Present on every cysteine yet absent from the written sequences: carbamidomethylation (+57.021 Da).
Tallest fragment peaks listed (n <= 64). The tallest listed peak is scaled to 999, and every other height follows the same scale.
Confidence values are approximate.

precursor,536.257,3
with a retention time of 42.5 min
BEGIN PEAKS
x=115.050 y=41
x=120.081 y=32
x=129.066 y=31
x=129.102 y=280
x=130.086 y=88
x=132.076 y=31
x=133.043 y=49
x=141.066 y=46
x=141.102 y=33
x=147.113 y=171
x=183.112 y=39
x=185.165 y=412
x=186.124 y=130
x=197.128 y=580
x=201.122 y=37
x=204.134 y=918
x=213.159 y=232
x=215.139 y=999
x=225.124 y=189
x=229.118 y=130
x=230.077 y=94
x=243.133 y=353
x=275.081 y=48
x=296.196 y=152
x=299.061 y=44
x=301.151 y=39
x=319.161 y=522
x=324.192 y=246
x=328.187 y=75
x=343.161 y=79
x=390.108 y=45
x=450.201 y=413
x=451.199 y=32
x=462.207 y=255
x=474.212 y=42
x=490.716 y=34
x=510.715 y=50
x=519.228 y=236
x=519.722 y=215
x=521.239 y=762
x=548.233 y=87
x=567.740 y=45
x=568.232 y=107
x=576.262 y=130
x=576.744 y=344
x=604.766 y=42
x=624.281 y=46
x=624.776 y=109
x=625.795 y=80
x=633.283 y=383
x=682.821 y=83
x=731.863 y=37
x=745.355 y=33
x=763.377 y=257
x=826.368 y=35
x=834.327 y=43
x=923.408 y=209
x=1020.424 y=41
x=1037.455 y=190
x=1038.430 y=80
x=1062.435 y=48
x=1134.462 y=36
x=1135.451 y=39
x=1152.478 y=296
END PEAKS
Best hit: ELVLDNCK[GG]AMDGK
Probability correct: 0.99
Mods: a diglycine remnant of ubiquitin on K8 | Calculated mass: 1605.7491 Da | Explained intensity: 83% | Source protein: Acidic leucine-rich nuclear phosphoprotein 32 family member B (Anp32b, Q9EST5) | Location: 21-33 | Organism: Mus musculus
Peak identities: 129.10 = y1-H2O, 130.09 = y1-NH3, 133.04 = immonium C(cam), 147.11 = y1, 185.17 = int LV-CO, 186.12 = y2-H2O, 201.12 = int LD-CO, 204.13 = y2, 213.16 = int LV, 215.14 = a2, 225.12 = b2-H2O, 229.12 = int LD, 230.08 = int DN, 243.13 = b2, 275.08 = int NC, 301.15 = y3-H2O, 319.16 = y3, 324.19 = b3-H2O, 328.19 = int VLD, 343.16 = int LDN, 390.11 = int DNC, 450.20 = y4, 462.21 = y7++, 474.21 = int CK[GG]A, 510.72 = y8-NH3++, 519.23 = y8++, 521.24 = y5, 567.74 = y9-H2O++, 568.23 = y9-NH3++, 576.74 = y9++, 624.28 = y10-H2O++, 624.78 = y10-NH3++, 633.28 = y10++, 682.82 = y11++, 763.38 = y6, 826.37 = b7-H2O, 923.41 = y7, 1020.42 = y8-NH3, 1037.46 = y8, 1134.46 = y9-H2O, 1135.45 = y9-NH3, 1152.48 = y9

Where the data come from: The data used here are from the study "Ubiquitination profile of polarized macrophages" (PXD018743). The biological material was derived from Mus musculus. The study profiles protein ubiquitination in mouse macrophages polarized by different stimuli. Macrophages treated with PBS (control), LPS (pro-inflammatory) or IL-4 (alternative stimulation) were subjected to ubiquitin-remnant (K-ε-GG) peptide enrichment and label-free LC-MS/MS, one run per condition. Sample details: material: macrophages; treatment: lipopolysaccharide; extract: K-ε-GG ubiquitin remnant peptide enrichment. Peptides were generated by digestion with trypsin. MS2 spectra: HCD, acquired on Q Exactive.